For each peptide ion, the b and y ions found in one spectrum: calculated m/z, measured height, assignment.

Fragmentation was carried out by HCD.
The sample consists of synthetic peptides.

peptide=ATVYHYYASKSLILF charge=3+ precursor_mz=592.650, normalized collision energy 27
(166.086, 1.000) [y1],
(173.092, 0.140) [b2],
(272.160, 0.020) [b3],
(279.170, 0.330) [y2],
(572.283, 0.070) [b5],
(636.306, 0.100) [b11²⁺],
(671.364, 0.060) [y11²⁺],
(692.848, 0.210) [b12²⁺],
(749.390, 0.350) [b13²⁺],
(752.895, 0.080) [y12²⁺],
(802.430, 0.200) [y13²⁺],
(805.932, 0.160) [b14²⁺],
(807.497, 0.040) [y7],
(852.953, 0.070) [y14²⁺],
(878.535, 0.050) [y8],
(898.409, 0.120) [b7],
(969.446, 0.200) [b8],
(1041.598, 0.030) [y9],
(1056.479, 0.130) [b9],
(1184.573, 0.040) [b10],
(1204.661, 0.030) [y10]

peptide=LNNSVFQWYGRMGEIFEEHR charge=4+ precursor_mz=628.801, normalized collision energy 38
(175.119, 0.800) [y1],
(228.134, 0.360) [b2],
(312.178, 0.690) [y2],
(342.177, 0.020) [b3],
(359.169, 0.100) [y5²⁺],
(429.209, 0.020) [b4],
(441.220, 0.230) [y3],
(570.263, 0.350) [y4],
(680.825, 0.350) [y11²⁺],
(717.331, 0.430) [y5],
(762.357, 0.710) [y12²⁺],
(830.416, 0.240) [y6],
(855.396, 1.000) [y13²⁺],
(919.426, 0.390) [y14²⁺],
(992.960, 0.480) [y15²⁺],
(1016.480, 0.100) [y8],
(1042.494, 0.100) [y16²⁺],
(1086.010, 0.040) [y17²⁺],
(1147.520, 0.090) [y9]

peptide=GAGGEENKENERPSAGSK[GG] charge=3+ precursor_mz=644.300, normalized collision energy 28
(129.066, 0.094) [b2],
(186.087, 0.031) [b3],
(261.156, 0.344) [y1],
(348.188, 0.094) [y2],
(405.209, 0.062) [y3],
(636.284, 0.187) [b12²⁺],
(658.831, 0.031) [y11²⁺],
(660.331, 0.062) [y6],
(715.853, 0.062) [y12²⁺],
(728.327, 0.062) [b14²⁺],
(763.845, 0.187) [b15²⁺],
(780.374, 0.094) [y13²⁺],
(792.356, 0.375) [b16²⁺],
(835.872, 1.000) [b17²⁺],
(844.895, 0.593) [y14²⁺],
(873.406, 0.250) [y15²⁺],
(901.917, 0.437) [y16²⁺],
(937.435, 0.031) [y17²⁺]

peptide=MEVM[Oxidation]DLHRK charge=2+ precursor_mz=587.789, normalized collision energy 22
(147.113, 0.090) [y1],
(261.090, 0.260) [b2],
(303.214, 0.210) [y2],
(360.159, 0.100) [b3],
(408.213, 0.070) [y6²⁺],
(440.273, 0.150) [y3],
(457.747, 1.000) [y7²⁺],
(507.194, 0.070) [b4],
(514.736, 0.260) [b8²⁺],
(522.269, 0.140) [y8²⁺],
(553.357, 0.310) [y4],
(622.221, 0.230) [b5],
(668.384, 0.130) [y5],
(815.419, 0.160) [y6],
(872.364, 0.140) [b7],
(914.488, 0.200) [y7],
(1028.465, 0.110) [b8],
(1043.530, 0.050) [y8]

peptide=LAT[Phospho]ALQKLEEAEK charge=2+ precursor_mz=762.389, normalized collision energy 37
(147.113, 0.760) [y1],
(185.128, 0.330) [b2],
(276.155, 0.310) [y2],
(347.193, 0.440) [y3],
(366.142, 0.200) [b3],
(437.180, 0.080) [b4],
(476.235, 0.500) [y4],
(487.761, 0.090) [y8²⁺],
(544.303, 0.160) [y9²⁺],
(579.822, 0.250) [y10²⁺],
(605.278, 0.510) [y5],
(718.362, 0.880) [y6],
(846.457, 1.000) [y7],
(974.515, 0.810) [y8],
(1087.599, 0.610) [y9],
(1158.636, 0.280) [y10]

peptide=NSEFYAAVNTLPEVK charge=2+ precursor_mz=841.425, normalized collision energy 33
(147.113, 0.060) [y1],
(202.082, 0.410) [b2],
(246.181, 0.190) [y2],
(331.125, 0.410) [b3],
(375.224, 0.030) [y3],
(472.277, 1.000) [y4],
(478.193, 0.090) [b4],
(585.361, 0.080) [y5],
(641.257, 0.010) [b5],
(686.408, 0.060) [y6],
(712.294, 0.020) [b6],
(800.451, 0.140) [y7],
(899.520, 0.120) [y8],
(970.557, 0.160) [y9],
(1041.594, 0.200) [y10],
(1204.657, 0.130) [y11],
(1351.726, 0.060) [y12]

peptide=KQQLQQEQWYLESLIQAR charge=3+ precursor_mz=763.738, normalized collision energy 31
(175.119, 0.140) [y1],
(246.156, 0.100) [y2],
(257.161, 0.030) [b2],
(374.215, 0.230) [y3],
(385.219, 0.070) [b3],
(442.235, 0.030) [b7²⁺],
(487.299, 0.530) [y4],
(498.303, 0.090) [b4],
(506.265, 0.050) [b8²⁺],
(599.304, 0.220) [b9²⁺],
(600.383, 0.160) [y5],
(626.362, 0.140) [b5],
(680.836, 0.160) [b10²⁺],
(687.415, 0.720) [y6],
(737.378, 0.060) [b11²⁺],
(754.421, 0.130) [b6],
(801.899, 0.050) [b12²⁺],
(816.457, 0.940) [y7],
(845.415, 0.030) [b13²⁺],
(883.463, 0.140) [b7],
(929.541, 1.000) [y8],
(958.499, 0.030) [b15²⁺],
(1011.522, 0.290) [b8],
(1092.605, 0.520) [y9],
(1197.601, 0.230) [b9],
(1278.684, 0.150) [y10],
(1360.664, 0.110) [b10],
(1406.743, 0.040) [y11]

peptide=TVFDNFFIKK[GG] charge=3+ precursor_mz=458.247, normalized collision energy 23
(201.123, 0.600) [b2],
(261.156, 0.090) [y1],
(325.205, 0.020) [y4²⁺],
(348.192, 0.020) [b3],
(389.251, 0.180) [y2],
(398.739, 0.020) [y5²⁺],
(455.761, 0.060) [y6²⁺],
(463.219, 0.010) [b4],
(502.335, 0.230) [y3],
(513.274, 0.060) [y7²⁺],
(577.262, 0.050) [b5],
(586.809, 1.000) [y8²⁺],
(636.343, 0.030) [y9²⁺],
(649.403, 0.330) [y4],
(724.330, 0.030) [b6],
(796.472, 0.090) [y5],
(910.515, 0.100) [y6],
(1025.542, 0.040) [y7]

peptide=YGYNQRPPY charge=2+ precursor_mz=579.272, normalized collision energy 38
(182.081, 0.030) [y1],
(221.092, 0.350) [b2],
(279.134, 0.480) [y2],
(376.187, 1.000) [y3],
(384.155, 0.060) [b3],
(391.683, 0.030) [b6²⁺],
(440.209, 0.020) [b7²⁺],
(498.198, 0.030) [b4],
(532.288, 0.330) [y4],
(626.257, 0.020) [b5],
(660.346, 0.340) [y5],
(774.389, 0.690) [y6],
(782.358, 0.060) [b6],
(937.453, 0.210) [y7],
(994.474, 0.530) [y8]

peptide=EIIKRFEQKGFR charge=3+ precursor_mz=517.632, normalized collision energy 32
(175.119, 0.100) [y1],
(243.134, 0.070) [b2],
(379.209, 0.160) [y3],
(458.766, 0.020) [b7²⁺],
(507.304, 0.080) [y4],
(534.291, 0.150) [y8²⁺],
(598.338, 0.450) [y9²⁺],
(635.362, 0.060) [y5],
(654.880, 1.000) [y10²⁺],
(711.422, 0.080) [y11²⁺],
(764.405, 0.020) [y6],
(911.473, 0.020) [y7]

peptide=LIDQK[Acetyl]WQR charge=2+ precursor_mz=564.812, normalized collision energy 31
(175.119, 0.080) [y1],
(227.175, 0.120) [b2],
(303.178, 0.070) [y2],
(342.202, 0.040) [b3],
(394.214, 0.020) [y5²⁺],
(451.728, 0.020) [y6²⁺],
(470.261, 0.010) [b4],
(489.257, 0.150) [y3],
(508.270, 0.020) [y7²⁺],
(640.366, 0.010) [b5],
(659.362, 0.150) [y4],
(787.421, 0.220) [y5],
(902.448, 1.000) [y6],
(1015.532, 0.090) [y7]

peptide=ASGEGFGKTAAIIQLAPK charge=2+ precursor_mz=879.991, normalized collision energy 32
(147.113, 0.130) [y1],
(159.076, 0.030) [b2],
(216.098, 0.010) [b3],
(244.166, 1.000) [y2],
(315.203, 0.250) [y3],
(345.140, 0.040) [b4],
(402.162, 0.040) [b5],
(428.287, 0.090) [y4],
(489.238, 0.050) [b11²⁺],
(545.780, 0.090) [b12²⁺],
(549.230, 0.060) [b6],
(556.345, 0.090) [y5],
(602.322, 0.060) [b13²⁺],
(605.880, 0.020) [y12²⁺],
(606.252, 0.030) [b7],
(666.351, 0.070) [b14²⁺],
(669.429, 0.090) [y6],
(679.414, 0.020) [y13²⁺],
(707.924, 0.090) [y14²⁺],
(722.893, 0.040) [b15²⁺],
(734.347, 0.060) [b8],
(772.446, 0.030) [y15²⁺],
(782.513, 0.050) [y7],
(800.956, 0.060) [y16²⁺],
(835.394, 0.070) [b9],
(844.473, 0.040) [y17²⁺],
(853.551, 0.080) [y8],
(906.432, 0.070) [b10],
(924.588, 0.080) [y9],
(977.469, 0.180) [b11],
(1025.635, 0.180) [y10],
(1090.553, 0.270) [b12],
(1153.730, 0.050) [y11],
(1203.637, 0.130) [b13],
(1210.752, 0.150) [y12],
(1331.695, 0.090) [b14],
(1357.820, 0.040) [y13],
(1414.842, 0.040) [y14],
(1444.779, 0.050) [b15],
(1515.817, 0.110) [b16]

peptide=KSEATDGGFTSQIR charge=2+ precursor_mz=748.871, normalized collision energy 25
(632.289, 0.750) [b6],
(865.453, 1.000) [y8],
(980.480, 0.500) [y9],
(1081.527, 0.500) [y10],
(1152.564, 0.250) [y11],
(1368.639, 0.250) [y13]